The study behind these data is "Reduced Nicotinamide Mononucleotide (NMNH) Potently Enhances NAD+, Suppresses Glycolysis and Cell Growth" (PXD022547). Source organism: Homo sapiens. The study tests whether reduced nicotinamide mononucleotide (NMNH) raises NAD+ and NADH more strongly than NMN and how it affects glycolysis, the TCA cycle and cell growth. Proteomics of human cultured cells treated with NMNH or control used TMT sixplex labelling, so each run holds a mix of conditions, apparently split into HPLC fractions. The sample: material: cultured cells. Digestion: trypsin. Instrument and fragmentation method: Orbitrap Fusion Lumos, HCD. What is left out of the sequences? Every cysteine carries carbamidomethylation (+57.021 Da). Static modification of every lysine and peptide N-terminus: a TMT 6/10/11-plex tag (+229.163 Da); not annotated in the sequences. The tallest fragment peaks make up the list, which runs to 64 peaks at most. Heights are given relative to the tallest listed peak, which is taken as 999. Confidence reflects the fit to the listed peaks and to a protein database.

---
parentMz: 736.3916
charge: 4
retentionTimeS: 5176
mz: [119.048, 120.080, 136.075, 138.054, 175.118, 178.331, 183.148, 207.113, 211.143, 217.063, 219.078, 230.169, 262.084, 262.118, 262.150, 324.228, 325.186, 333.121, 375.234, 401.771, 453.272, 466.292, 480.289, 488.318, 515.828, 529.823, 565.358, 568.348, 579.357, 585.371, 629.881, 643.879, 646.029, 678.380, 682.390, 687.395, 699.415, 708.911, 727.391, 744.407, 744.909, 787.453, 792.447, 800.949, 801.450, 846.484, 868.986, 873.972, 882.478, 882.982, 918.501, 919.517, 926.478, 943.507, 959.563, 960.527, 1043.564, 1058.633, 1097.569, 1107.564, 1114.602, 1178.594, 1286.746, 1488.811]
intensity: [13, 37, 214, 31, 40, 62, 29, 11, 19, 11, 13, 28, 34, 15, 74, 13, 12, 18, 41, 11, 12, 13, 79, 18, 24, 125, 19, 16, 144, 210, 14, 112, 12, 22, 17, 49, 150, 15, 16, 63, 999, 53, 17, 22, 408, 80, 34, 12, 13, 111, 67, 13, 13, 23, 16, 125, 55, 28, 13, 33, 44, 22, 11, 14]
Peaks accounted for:
120.080,imm(F)
136.075,imm(Y)
175.118,y(1)
183.148,internal PI-CO
211.143,internal PI
219.078,internal AM(ox)
230.169,whole tag
262.084,internal M(ox)N
262.118,internal NF
262.150,y(2)
324.228,internal PII
325.186,internal NPI
333.121,internal AM(ox)N
375.234,y(3)
480.289,b(4) 2+
488.318,y(4)
529.823,b(5) 2+
568.348,y(5)-NH3
579.357,b(6) 2+
585.371,y(5)
643.879,b(7) 2+
682.390,y(6)-NH3
687.395,b(8) 2+
699.415,y(6)
744.909,b(9) 2+
792.447,b(10)-H2O 2+
801.450,b(10) 2+
846.484,y(7)
873.972,b(11)-H2O 2+
882.982,b(11) 2+
918.501,b(12) 2+
943.507,y(8)-NH3
959.563,b(4)
960.527,y(8)
1043.564,y(9)-CH4SO
1058.633,b(5)
1107.564,y(9)
1114.602,y(10)-CH4SO
1178.594,y(10)
1286.746,b(7)
1488.811,b(9)
Best hit: KGWEVVESDLYAM(ox)NFNPIISR
Confidence: 0.99
Mods: oxidation on M13 | Calculated mass: 2941.5414 Da | Explained intensity: 87% | Bond coverage: 17 of 20 | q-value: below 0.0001 | Protein match: NAD(P)H dehydrogenase [quinone] 1 (NQO1, P15559) | Precursor neutral mass: 2941.537 Da | Order taken from the database: K1-E4